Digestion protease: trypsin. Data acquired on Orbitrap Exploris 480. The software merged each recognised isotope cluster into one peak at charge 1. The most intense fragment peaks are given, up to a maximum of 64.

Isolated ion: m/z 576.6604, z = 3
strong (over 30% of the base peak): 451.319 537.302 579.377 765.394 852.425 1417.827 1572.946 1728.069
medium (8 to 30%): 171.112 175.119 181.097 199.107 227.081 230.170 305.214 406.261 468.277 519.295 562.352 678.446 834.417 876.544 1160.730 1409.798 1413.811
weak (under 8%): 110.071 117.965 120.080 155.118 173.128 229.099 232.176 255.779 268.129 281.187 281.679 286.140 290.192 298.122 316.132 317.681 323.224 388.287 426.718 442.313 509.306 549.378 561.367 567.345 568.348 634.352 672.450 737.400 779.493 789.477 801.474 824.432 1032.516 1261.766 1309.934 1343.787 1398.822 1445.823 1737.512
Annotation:
451.319 y1 +K[TMTpro]
579.377 y2 +Q
290.192 y2²⁺
678.446 y3 +V
779.493 y4 +T
876.544 y5 +P
406.261 b1 +[TMTpro]-T
537.302 b2 +M
634.352 b3 +P
765.394 b4 +M
852.425 b5 +S
561.367 y2-H2O
562.352 y2-NH3
281.679 y2-NH3²⁺
519.295 b2-H2O
834.417 b5-H2O
1032.516 b7-H2O
509.306 a2
737.400 a4
824.432 a5
171.112 internal-PT-CO
181.097 internal-PT-H2O
199.107 internal-PT
229.099 internal-MP
268.129 internal-SPT-H2O
286.140 internal-SPT
298.122 internal-PMS-H2O
316.132 internal-PMS
305.214 cleaved tag
Potential peptides:
- [TMTpro]-TMPMSPTVQK[TMTpro], probability 0.99
Modifications: a TMTpro tag on the N-terminus and a TMTpro tag on K10
Calculated mass: 1726.9607 Da
Error: -0.8 ppm
Backbone bonds with an ion: 9 of 9
Observed mass: 1726.959 Da
Stretches of unproven order: none